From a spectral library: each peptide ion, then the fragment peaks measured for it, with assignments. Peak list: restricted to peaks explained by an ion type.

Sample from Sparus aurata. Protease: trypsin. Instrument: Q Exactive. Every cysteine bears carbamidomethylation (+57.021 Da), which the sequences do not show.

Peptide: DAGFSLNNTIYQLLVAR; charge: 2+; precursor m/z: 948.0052
159.076 170 a2
173.129 80 int(SL-CO)
175.119 301 y1
187.071 254 b2
201.123 98 int(SL)
228.134 130 int(LN)
244.093 749 b3
246.156 442 y2
292.129 142 int(YQ)
345.224 361 y3
363.166 199 int(AGFS)
458.309 295 y4
460.184 129 b5-H2O
478.191 130 b5
571.393 209 y5
573.266 95 b6-H2O
699.449 360 y6
862.514 934 y7
975.597 430 y8
1076.647 383 y9
1190.684 409 y10
1287.701 106 y11-NH3
1304.733 999 y11
1417.813 329 y12
1504.843 458 y13
ID confidence: 0.99

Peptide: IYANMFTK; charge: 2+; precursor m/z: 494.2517
74.060 37 T immonium
84.081 127 K-NH3 immonium
86.097 999 L/I immonium
87.055 28 N immonium
104.053 38 M immonium
120.080 161 F immonium
129.102 146 y1-H2O
130.086 54 y1-NH3
136.075 361 Y immonium
147.112 113 y1
186.086 44 int(AN)
248.159 55 y2
249.158 195 a2
277.153 39 b2
317.126 49 int(ANM)
349.148 32 int(YAN)
395.226 45 y3
526.267 25 y4
640.309 22 y5
711.345 119 y6
874.406 67 y7
ID confidence: 0.99

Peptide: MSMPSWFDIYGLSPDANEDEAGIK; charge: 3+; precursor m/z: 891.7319
201.068 90 b2-H2O
219.079 130 b2
258.143 76 int(GLS)
284.123 106 int(PDA)
317.216 92 y3
332.107 94 b3-H2O
388.253 100 y4
517.296 129 y5
579.764 398 y11^2
623.280 108 y12^2
632.323 141 y6
633.263 305 int(PSWFD)
746.346 94 int(PSWFDI)
761.363 119 y7
875.403 213 y8
946.442 299 y9
982.372 92 b8
1061.469 295 y10
1158.521 999 y11
1245.551 298 y12
1415.659 110 y14
1578.713 68 y15
ID confidence: 0.99

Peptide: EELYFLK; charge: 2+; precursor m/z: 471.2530
84.045 136 E-H2O immonium
84.081 74 K-NH3 immonium
86.097 999 L/I immonium
102.055 86 a1
120.080 107 F immonium
129.102 104 y1-H2O
130.086 85 y1-NH3
136.075 272 Y immonium
147.112 198 y1
215.138 115 int(EL-CO)
231.096 53 a2
233.163 40 int(FL-CO)
241.080 53 b2-H2O
242.185 18 y2-H2O
243.133 86 int(EL)
259.091 31 b2
260.195 137 y2
261.158 15 int(FL)
277.153 49 y4-NH3^2
283.142 31 int(YF-CO)
311.137 51 int(YF)
354.164 30 b3-H2O
407.263 116 y3
424.220 34 int(LYF)
570.326 101 y4
683.408 44 y5
ID confidence: 0.99

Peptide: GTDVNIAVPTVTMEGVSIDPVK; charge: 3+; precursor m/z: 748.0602
157.097 159 int(GV)
159.076 141 b2
169.133 162 int(VP-CO)
171.112 222 int(AV)
173.128 162 int(TV-CO)
181.096 284 int(PT-H2O)
187.070 222 int(EG)
187.107 131 int(VS)
197.128 211 int(VP)
199.107 255 int(PT)
200.139 138 int(NI-CO)
201.122 236 int(TV)
213.086 145 int(DP)
228.133 264 int(NI)
256.091 237 b3-H2O
274.102 227 b3
280.164 258 int(VPT-H2O)
298.175 135 int(VPT)
299.169 222 int(NIA)
343.232 999 y3
345.174 123 a4
373.170 131 b4
399.221 155 y8-NH3^2
458.259 340 y4
470.185 108 b5-NH3
571.343 165 y5
583.269 119 b6-NH3
600.296 177 b6
658.373 595 y6
659.304 117 int(PTVTME)
671.331 200 b7
736.884 117 y14^2
737.387 159 y14^2 iso1
752.390 124 b8-H2O
753.378 141 b8-NH3
757.442 224 y7
770.400 333 b8
814.463 926 y8
943.504 589 y9
1074.545 274 y10
1175.593 390 y11
1274.657 114 y12
1472.762 180 y14
ID confidence: 0.99